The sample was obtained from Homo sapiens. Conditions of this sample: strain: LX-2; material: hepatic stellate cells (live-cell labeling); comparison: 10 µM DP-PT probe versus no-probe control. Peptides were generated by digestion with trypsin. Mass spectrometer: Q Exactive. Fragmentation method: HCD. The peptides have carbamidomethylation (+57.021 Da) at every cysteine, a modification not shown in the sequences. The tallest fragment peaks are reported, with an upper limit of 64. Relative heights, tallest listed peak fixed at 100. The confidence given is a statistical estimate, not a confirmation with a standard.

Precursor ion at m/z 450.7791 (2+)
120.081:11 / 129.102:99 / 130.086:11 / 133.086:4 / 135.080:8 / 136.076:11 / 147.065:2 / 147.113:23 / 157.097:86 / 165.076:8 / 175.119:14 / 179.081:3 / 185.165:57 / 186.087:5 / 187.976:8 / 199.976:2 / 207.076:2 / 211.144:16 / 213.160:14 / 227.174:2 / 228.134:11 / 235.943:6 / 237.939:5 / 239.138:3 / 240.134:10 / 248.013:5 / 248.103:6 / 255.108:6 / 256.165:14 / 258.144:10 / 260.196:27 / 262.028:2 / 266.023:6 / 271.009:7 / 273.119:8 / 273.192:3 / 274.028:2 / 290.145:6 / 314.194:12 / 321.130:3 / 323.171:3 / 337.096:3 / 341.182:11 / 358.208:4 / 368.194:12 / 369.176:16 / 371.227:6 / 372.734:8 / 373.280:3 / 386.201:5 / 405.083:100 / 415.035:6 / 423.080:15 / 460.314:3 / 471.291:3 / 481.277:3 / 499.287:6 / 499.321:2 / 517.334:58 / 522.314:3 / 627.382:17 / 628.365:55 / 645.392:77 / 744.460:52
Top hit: [Carbamyl]-LVQGSILK
Estimated confidence: 0.85
Alternatives: anything else (prob. 0.15)
Elemental formula: C40H73N11O12 | Theoretical neutral mass: 899.5440 Da | Species: Homo sapiens | Observed mass: 899.544 Da | Residues the ladder does not order: none
Peak assignments:
129.10  a1
130.09  y1-NH3
147.11  y1
157.10  b1
186.09  int(QG)
227.17  int(IL)
228.13  int(VQ)
240.13  int(GSI-H2O)
255.11  int(QGS-H2O)
256.17  b2
258.14  int(GSI)
260.20  y2
273.12  int(QGS)
314.19  y6-H2O++
371.23  int(GSIL)
372.73  y7++
373.28  y3
386.20  int(QGSI)
460.31  y4
499.32  y5-H2O
517.33  y5
627.38  y6-H2O
628.37  y6-NH3
645.39  y6
744.46  y7